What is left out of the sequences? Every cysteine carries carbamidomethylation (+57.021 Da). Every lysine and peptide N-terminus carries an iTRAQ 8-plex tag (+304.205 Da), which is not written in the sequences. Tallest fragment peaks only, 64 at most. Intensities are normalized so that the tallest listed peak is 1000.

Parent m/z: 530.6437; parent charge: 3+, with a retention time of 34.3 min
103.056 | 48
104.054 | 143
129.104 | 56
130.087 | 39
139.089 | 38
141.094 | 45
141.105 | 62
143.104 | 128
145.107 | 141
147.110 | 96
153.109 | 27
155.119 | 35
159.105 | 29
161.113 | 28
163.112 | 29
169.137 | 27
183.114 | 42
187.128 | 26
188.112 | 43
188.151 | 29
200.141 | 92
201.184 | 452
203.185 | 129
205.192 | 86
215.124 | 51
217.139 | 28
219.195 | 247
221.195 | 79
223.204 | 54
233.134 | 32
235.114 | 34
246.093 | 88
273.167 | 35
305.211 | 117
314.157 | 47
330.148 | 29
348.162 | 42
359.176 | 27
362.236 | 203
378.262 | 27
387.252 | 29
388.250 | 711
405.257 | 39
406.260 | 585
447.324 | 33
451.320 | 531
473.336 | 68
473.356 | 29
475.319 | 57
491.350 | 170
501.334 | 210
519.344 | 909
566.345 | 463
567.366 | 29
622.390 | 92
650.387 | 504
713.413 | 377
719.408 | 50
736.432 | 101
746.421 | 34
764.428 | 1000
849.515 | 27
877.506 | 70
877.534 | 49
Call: TLMNIFDK
Reliability: 0.99
Error: -1.0 ppm
Intensity explained: 59%
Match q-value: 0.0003
From protein: Gamma carbonic anhydrase 1 (Ahy_B06g086132, A0A444YWV3)
Location: 44-51
Species: Arachis hypogaea
Order not shown by the fragments: none
Annotation:
764.428  b4
519.344  b2
406.260  b1
451.320  y1
650.387  b3
566.345  y2
713.413  y3
501.334  b2-H2O
491.350  a2
104.054  Imm-M
305.211  intact tag
736.432  a4
622.390  a3
877.506  b5
746.421  b4-H2O
378.262  a1
359.176  internal-LMN
849.515  a5

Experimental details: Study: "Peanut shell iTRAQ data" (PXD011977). Source organism: Arachis hypogaea. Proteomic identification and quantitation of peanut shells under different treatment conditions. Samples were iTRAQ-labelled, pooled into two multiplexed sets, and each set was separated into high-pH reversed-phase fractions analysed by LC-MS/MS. Recorded for this sample: run type: fraction series; material: shell; extract: high-pH reversed-phase peptide fraction; itraq channels: mixed treatment conditions. Digested with trypsin. The experiment used TripleTOF 5600 as its mass spectrometer.